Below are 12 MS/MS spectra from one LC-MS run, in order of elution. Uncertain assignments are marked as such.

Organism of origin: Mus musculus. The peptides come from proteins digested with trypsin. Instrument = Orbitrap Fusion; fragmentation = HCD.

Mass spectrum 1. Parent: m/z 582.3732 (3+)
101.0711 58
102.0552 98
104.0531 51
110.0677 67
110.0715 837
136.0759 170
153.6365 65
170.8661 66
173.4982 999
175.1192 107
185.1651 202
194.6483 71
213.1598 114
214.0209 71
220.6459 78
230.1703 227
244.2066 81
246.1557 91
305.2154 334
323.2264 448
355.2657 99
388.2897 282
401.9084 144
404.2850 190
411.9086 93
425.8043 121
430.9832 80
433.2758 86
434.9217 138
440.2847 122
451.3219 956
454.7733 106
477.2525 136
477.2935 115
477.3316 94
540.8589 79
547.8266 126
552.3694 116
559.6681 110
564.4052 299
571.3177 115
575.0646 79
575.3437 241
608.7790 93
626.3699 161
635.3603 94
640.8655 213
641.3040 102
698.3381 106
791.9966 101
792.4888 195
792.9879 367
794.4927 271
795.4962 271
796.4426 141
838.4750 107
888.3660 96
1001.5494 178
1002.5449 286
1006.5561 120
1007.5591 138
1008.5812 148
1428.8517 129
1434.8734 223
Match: unidentified
Precursor neutral mass: 1744.098 Da

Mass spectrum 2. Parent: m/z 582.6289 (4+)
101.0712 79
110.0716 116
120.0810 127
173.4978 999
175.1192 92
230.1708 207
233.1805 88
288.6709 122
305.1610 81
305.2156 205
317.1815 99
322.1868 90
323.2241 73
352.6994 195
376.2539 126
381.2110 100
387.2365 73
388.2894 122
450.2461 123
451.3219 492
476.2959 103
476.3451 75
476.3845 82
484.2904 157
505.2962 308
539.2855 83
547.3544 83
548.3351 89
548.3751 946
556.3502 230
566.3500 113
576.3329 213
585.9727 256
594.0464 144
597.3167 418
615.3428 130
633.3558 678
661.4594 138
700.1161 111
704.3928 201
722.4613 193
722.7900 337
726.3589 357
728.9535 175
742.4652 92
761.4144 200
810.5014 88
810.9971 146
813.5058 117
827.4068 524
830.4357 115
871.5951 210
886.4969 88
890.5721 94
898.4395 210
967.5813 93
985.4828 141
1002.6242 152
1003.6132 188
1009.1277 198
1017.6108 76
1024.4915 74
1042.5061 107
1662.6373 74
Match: (tmtpro)-DK(tmtpro)DGK(tmtpro)PLLPK(tmtpro)
Chance of being right: 0.50
Precursor neutral mass: 2326.486 Da
Ion assignments: 548.3751 -> y(2), 451.3219 -> y(1), 556.3502 -> b(7)+++, 871.5951 -> y(5), 305.2156 -> whole tag, 728.9535 -> b(5)++, 484.2904 -> b(3)++, 594.0464 -> b(8)+++, 661.4594 -> y(3), 890.5721 -> b(8)++, 967.5813 -> b(3)

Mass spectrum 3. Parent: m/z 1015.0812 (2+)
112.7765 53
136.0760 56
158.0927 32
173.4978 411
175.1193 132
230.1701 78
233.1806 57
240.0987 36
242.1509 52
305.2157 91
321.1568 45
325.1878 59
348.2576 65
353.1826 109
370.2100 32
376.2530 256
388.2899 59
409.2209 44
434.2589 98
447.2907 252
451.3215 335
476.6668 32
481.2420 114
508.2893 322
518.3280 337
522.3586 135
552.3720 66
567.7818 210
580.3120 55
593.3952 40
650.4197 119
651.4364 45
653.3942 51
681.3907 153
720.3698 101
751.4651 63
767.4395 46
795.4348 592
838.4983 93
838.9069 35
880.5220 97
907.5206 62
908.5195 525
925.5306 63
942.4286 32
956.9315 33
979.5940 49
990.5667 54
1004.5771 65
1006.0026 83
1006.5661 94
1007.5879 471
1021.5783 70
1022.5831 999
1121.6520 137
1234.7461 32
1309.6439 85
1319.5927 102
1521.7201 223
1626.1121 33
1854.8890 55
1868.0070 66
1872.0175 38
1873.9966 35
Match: unknown
Precursor neutral mass: 2028.148 Da

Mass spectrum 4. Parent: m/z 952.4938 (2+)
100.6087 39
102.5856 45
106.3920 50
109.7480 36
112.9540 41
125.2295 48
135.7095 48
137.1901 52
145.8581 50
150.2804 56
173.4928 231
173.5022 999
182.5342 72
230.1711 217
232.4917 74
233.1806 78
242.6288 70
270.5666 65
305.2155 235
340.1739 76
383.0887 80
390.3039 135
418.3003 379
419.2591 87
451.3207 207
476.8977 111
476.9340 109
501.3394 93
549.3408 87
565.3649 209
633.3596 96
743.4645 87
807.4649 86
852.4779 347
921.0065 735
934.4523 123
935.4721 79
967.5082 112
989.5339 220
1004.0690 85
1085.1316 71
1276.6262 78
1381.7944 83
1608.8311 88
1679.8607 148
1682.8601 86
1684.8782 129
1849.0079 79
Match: unidentified
Precursor neutral mass: 1902.973 Da

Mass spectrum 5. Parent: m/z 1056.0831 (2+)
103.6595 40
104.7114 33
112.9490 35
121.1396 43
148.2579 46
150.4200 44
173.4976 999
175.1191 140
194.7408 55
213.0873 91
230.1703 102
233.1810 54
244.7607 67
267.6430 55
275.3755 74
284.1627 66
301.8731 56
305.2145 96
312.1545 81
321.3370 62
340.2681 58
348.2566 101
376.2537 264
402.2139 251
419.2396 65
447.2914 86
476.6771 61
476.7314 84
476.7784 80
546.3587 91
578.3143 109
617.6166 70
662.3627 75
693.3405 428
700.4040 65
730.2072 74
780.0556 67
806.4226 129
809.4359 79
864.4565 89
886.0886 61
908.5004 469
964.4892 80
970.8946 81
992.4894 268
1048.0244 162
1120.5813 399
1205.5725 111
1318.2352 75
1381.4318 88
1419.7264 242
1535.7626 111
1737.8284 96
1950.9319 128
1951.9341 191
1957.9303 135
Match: not identified
Precursor neutral mass: 2110.152 Da
Seems to contain ions of: (tmtpro)-ASDDLGEPDVFATAPFR (2+, m/z 1056.53): 175.1191 -> y(1), 419.2396 -> y(3), 578.3143 -> b(3), 662.3627 -> y(6), 693.3405 -> b(4), 806.4226 -> b(5), 809.4359 -> y(7), 908.5004 -> y(8), 992.4894 -> b(7), 1120.5813 -> y(10), 1419.7264 -> y(13)

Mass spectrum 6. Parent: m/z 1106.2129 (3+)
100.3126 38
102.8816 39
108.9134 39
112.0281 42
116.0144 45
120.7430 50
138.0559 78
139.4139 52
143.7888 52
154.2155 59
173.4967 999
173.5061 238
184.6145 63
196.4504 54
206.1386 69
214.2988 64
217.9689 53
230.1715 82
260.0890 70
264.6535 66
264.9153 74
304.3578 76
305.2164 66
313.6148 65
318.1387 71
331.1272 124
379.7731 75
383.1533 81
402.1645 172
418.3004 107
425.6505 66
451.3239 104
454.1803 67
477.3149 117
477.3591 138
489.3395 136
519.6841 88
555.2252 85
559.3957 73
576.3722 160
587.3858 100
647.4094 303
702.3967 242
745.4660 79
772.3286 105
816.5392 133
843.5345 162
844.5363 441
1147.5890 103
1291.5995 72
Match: unassigned
Precursor neutral mass: 3315.617 Da

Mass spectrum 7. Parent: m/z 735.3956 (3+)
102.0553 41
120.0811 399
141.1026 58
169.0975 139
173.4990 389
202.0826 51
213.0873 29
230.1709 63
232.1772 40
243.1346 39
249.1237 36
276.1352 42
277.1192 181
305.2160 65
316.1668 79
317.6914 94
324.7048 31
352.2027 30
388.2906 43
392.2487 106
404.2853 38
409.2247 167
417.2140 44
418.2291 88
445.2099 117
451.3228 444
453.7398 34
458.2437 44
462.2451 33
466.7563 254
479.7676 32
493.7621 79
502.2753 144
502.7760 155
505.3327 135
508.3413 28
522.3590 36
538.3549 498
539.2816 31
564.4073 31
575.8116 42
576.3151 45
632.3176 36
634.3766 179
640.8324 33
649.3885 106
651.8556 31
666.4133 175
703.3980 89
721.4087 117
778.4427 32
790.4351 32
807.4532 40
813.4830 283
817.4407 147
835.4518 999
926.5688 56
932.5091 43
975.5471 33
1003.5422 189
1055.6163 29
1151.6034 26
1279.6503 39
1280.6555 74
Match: (tmtpro)-VTSSGTSTTHRSC(cam)SK(tmtpro)
Chance of being right: 0.60
Precursor neutral mass: 2203.165 Da
Ion assignments: 538.3549 -> y(2), 451.3228 -> y(1), 505.3327 -> b(2), 305.2160 -> whole tag, 404.2853 -> b(1), 640.8324 -> y(8)++
Likely co-fragmented peptide: (tmtpro)-SLESNPAFEIFQSK(tmtpro) (3+, m/z 735.74): 634.3766 -> b(3), 666.4133 -> y(3), 721.4087 -> b(4), 813.4830 -> y(4), 835.4518 -> b(5), 926.5688 -> y(5), 932.5091 -> b(6), 1003.5422 -> b(7), 1055.6163 -> y(6), 1279.6503 -> b(9)

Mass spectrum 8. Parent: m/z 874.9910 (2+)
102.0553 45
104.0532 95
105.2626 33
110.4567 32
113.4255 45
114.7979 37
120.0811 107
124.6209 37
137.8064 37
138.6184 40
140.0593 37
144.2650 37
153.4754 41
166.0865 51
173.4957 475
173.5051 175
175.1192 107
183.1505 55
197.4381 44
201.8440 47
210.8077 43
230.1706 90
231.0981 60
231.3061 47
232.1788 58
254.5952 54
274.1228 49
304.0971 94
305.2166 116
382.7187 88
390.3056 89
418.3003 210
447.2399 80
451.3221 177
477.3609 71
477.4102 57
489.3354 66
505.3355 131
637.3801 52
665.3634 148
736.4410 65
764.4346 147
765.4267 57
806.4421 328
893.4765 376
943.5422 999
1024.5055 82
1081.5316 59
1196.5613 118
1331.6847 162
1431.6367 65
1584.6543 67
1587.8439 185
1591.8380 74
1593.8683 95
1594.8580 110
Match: (tmtpro)-IAAMDPIIC(cam)TALR
Chance of being right: 0.40
Precursor neutral mass: 1747.967 Da
Ion assignments: 943.5422 -> y(8), 806.4421 -> b(5), 418.3003 -> b(1), 1331.6847 -> y(12), 305.2166 -> whole tag, 175.1192 -> y(1), 104.0532 -> immonium M, 390.3056 -> a(1), 489.3354 -> b(2), 274.1228 -> internal AAM

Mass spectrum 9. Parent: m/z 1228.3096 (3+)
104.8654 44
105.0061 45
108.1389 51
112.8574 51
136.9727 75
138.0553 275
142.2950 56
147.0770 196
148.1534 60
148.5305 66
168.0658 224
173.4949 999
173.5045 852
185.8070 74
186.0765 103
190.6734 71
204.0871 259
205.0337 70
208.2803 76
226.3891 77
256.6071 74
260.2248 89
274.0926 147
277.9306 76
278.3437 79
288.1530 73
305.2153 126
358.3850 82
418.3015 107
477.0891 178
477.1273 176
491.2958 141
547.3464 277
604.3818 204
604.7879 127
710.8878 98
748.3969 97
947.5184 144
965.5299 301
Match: unassigned
Precursor neutral mass: 3681.907 Da

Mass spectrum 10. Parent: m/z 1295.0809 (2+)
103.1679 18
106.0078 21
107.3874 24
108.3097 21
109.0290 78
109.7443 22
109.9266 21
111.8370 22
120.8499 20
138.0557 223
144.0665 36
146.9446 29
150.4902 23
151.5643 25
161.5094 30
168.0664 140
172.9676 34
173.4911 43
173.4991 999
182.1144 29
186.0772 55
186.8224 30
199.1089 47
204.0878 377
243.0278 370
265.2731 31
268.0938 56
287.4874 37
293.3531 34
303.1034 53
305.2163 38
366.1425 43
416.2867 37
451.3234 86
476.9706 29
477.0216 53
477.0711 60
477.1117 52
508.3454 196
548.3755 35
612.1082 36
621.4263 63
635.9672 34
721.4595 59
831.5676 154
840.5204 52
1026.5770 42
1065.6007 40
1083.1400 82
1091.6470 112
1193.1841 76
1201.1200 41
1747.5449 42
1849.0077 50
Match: (ac)-MESSEPEPTEDASMDAFLEK(tmtpro)
Chance of being right: 0.60
Precursor neutral mass: 2588.147 Da
Ion assignments: 451.3234 -> y(1), 303.1034 -> b(2), 840.5204 -> y(4), 1026.5770 -> y(6), 305.2163 -> whole tag

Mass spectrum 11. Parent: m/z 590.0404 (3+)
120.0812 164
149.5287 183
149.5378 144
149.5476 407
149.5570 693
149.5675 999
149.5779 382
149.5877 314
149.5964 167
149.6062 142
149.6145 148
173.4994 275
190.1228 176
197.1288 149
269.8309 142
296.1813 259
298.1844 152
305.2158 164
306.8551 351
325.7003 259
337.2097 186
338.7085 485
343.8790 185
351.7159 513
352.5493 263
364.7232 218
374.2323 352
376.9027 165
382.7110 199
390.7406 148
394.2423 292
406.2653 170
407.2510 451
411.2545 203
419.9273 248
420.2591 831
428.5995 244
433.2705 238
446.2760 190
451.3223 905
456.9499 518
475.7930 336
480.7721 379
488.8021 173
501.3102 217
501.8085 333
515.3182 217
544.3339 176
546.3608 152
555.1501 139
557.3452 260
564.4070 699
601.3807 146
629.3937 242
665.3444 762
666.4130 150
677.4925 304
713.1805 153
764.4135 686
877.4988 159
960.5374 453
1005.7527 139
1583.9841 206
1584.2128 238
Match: (tmtpro)-SGSEVLTLLLK(tmtpro)
Chance of being right: 0.95
Mass error: -0.5 ppm | Backbone bonds with an ion: 6 of 10 | Protein: Telomere-associated protein RIF1 (Rif1, Q6PR54) | Species: Mus musculus | Precursor neutral mass: 1767.099 Da | Residues the ladder does not order: S1-E4, T7-L8
Ion assignments: 451.3223 -> y(1), 665.3444 -> b(4), 564.4070 -> y(2), 764.4135 -> b(5), 960.5374 -> b(7)-H2O, 677.4925 -> y(3), 305.2158 -> whole tag, 877.4988 -> b(6)

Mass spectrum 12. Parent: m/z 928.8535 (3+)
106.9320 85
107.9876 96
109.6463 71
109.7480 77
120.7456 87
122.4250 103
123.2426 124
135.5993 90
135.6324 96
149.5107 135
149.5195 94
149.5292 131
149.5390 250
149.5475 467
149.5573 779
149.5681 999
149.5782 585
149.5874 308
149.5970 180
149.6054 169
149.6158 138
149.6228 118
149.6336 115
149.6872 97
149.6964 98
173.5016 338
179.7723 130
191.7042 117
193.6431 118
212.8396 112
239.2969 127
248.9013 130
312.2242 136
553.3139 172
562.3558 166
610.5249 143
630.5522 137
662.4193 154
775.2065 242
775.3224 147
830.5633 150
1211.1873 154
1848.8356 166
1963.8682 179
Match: not identified
Precursor neutral mass: 2783.539 Da